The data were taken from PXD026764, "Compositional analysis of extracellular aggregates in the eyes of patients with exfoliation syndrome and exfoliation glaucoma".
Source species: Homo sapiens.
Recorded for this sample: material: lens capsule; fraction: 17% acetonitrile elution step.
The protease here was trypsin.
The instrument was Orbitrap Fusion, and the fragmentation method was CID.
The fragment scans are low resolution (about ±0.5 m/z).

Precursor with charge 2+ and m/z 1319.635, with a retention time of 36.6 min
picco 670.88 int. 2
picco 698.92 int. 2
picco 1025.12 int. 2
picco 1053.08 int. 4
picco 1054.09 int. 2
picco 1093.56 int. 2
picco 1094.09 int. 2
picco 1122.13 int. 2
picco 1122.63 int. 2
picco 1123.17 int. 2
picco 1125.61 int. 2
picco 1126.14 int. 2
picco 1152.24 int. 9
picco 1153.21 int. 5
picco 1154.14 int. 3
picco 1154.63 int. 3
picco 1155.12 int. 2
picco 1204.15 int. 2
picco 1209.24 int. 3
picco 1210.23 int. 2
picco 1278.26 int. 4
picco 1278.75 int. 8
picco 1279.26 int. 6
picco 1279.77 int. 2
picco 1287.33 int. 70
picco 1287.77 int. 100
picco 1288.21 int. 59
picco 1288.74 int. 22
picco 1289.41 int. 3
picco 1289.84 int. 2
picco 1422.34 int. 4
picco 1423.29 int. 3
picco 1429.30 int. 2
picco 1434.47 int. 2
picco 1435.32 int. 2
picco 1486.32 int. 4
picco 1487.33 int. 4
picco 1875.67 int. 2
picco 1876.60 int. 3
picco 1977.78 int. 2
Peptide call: [TMT6plex]-TGP[Oxidation]P[Oxidation]GP[Oxidation]P[Oxidation]GVVGPQGPTGETGPM[Oxidation]GER
Probability: 0.20
Not ruled out: [TMT6plex]-TGP[Oxidation]P[Oxidation]GP[Oxidation]P[Oxidation]GVVGPQGPTGETGP[Oxidation]MGER 0.15
Localization is not certain.
Neutral mass: 2637.255 Da
Fragment matches for the leading candidate: {"b10": 1152.24, "b10 iso1": 1153.21, "y15": 1486.32, "y15 iso1": 1487.33, "a12": 1278.26, "b9": 1053.08, "b11": 1209.24, "b18 iso1": 1876.60, "b13": 1434.47, "b18": 1875.67, "y23++": 1125.61, "b13 iso1": 1435.32, "b9 iso1": 1054.09, "b11 iso1": 1210.23}